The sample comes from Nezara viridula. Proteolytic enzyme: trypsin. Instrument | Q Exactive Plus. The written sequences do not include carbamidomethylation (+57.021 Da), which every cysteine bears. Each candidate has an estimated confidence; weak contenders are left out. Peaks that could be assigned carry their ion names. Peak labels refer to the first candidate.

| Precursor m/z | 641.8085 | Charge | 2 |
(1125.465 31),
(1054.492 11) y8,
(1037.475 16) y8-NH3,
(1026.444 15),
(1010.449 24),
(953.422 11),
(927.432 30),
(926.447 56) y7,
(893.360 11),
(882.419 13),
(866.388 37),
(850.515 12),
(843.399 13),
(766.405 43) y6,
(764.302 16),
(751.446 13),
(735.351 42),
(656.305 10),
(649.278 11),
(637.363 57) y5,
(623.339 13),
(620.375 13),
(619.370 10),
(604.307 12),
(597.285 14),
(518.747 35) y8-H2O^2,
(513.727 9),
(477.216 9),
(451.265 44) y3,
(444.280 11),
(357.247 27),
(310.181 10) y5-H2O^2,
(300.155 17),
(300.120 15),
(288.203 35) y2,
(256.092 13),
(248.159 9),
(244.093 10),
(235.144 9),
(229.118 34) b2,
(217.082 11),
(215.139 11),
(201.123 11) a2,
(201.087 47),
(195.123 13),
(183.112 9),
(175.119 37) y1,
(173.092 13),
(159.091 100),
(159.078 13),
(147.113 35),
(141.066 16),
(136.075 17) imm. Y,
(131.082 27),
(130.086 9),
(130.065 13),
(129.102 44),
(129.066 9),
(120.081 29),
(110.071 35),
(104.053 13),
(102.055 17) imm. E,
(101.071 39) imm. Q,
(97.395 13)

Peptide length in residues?
10 amino acid residues.

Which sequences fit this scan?
1) LDQCESVYLR | secure, 99%

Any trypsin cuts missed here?
None.

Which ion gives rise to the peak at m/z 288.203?
At m/z 288.203: y2, corresponding to the last 2 residues (LR), charge 1+.